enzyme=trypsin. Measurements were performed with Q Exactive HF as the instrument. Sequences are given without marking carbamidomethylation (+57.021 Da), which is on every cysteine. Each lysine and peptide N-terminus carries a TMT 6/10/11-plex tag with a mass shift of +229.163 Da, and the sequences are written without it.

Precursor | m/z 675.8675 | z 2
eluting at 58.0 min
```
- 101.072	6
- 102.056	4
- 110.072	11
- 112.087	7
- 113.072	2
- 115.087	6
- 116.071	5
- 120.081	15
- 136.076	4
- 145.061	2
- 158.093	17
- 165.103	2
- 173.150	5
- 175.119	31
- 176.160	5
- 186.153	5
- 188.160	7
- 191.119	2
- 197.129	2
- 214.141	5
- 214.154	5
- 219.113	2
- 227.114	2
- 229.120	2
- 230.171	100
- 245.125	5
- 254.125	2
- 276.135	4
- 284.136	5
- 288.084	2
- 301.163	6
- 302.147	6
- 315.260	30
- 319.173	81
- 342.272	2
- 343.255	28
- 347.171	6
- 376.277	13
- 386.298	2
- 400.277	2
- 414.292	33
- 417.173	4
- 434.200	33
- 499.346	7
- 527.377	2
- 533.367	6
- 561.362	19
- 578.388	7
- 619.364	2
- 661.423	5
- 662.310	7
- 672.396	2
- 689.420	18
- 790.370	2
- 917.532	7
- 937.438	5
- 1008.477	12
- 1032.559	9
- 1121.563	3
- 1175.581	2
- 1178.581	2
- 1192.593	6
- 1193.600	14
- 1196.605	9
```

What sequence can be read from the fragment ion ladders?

Precursor (2+) at m/z 675.8675: neutral mass 1349.720 Da.

y ions read from the C-terminal end; the starting point is water plus a proton (19.018):
y1 175.119: +156.101 = R
y3 319.173: +144.054 = tentatively G + S, order unknown
y4 434.200: +115.027 = D
y6 662.310: +228.110 = tentatively D + L/I, or E + V, or M + P, order unknown
y7 790.370: +128.060 = Q
y8 937.438: +147.068 = F
y9 1008.477: +71.039 = A
Intact peptide (MH+) less the final y ion: 342.25 = L/I with the terminal +229.16

From a start of one proton (1.007), the b ions read from the N-terminal end:
b1 343.255: +342.248 = L/I with the terminal +229.16
b2 414.292: +71.037 = A
b3 561.362: +147.070 = F
b4 689.420: +128.058 = Q
b6 917.532: +228.112 = tentatively D + L/I, or E + V, or M + P, order unknown
b7 1032.559: +115.027 = D
From the end of the b ladder to the whole peptide (MH+, less water): 300.16 = an unassigned stretch

Partial sequence: LAFQ<228.112>D<144.054>R. L stands for leucine or isoleucine, which have the same mass.

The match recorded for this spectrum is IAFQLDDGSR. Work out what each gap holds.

- LD: calculated 228.111, observed 228.112
- GS: calculated 144.053, observed 144.054
Peptide mass: 1349.714 Da (calculated).

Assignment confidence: firm, 99%
Interpreted peaks:
- 175.119: y1 +R
- 319.173: y3 +GS
- 434.200: y4 +D
- 662.310: y6 +LD
- 790.370: y7 +Q
- 937.438: y8 +F
- 1008.477: y9 +A
- 343.255: b1 +I
- 414.292: b2 +A
- 561.362: b3 +F
- 689.420: b4 +Q
- 917.532: b6 +LD
- 1032.559: b7 +D
- 158.093: y1-NH3
- 245.125: y2-NH3
- 301.163: y3-H2O
- 302.147: y3-NH3
- 417.173: y4-NH3
- 672.396: b4-NH3
- 315.260: a1
- 386.298: a2
- 533.367: a3
- 661.423: a4
- 145.061: int. GS
- 191.119: int. AF-CO
- 219.113: int. AF
- 229.120: int. LD
- 276.135: int. FQ
- 288.084: int. DDG
- 347.171: int. AFQ
- 101.072: Imm-Q
- 112.087: Imm-R-NH3
- 120.081: Imm-F
- 230.171: cleaved tag